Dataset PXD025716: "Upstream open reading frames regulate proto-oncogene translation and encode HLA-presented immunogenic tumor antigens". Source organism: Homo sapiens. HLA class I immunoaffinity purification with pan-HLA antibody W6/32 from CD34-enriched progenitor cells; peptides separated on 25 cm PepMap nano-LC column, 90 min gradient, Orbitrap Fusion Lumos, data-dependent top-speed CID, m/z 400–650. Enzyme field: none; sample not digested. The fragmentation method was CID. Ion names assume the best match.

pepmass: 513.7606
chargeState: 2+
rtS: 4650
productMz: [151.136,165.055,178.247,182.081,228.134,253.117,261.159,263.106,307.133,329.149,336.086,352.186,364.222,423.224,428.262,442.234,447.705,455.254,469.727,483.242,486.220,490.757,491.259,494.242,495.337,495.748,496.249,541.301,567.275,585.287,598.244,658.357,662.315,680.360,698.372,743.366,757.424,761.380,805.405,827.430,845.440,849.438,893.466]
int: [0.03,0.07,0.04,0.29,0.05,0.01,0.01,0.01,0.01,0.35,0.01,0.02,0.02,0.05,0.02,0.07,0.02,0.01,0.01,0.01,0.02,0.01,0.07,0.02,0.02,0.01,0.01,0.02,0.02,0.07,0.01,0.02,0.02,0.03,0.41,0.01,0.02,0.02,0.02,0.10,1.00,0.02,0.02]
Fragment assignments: 182.081 is y1 +Y; 329.149 is y2 +F; 442.234 is y3 +L; 541.301 is y4 +V; 743.366 is y6 +DS; 486.220 is b5; 585.287 is b6 +V; 698.372 is b7 +L; 845.440 is b8 +F; 567.275 is b6-H2O; 680.360 is b7-H2O; 827.430 is b8-H2O; 261.159 is int. LF
Peptide: SPVDSVLFY, 0.99
Modified residues: none
Molecular formula: C49H71N9O15
Calculated mass: 1025.5070 Da
Precursor error: -0.3 ppm
Cleavages seen: 5 of 8
Source protein: Catenin beta-1 (CTNNB1, P35222)
Protein positions: 246-254
Organism: Homo sapiens
Neutral mass: 1025.507 Da
Residues whose order the peaks leave open: S1-V3, D4-S5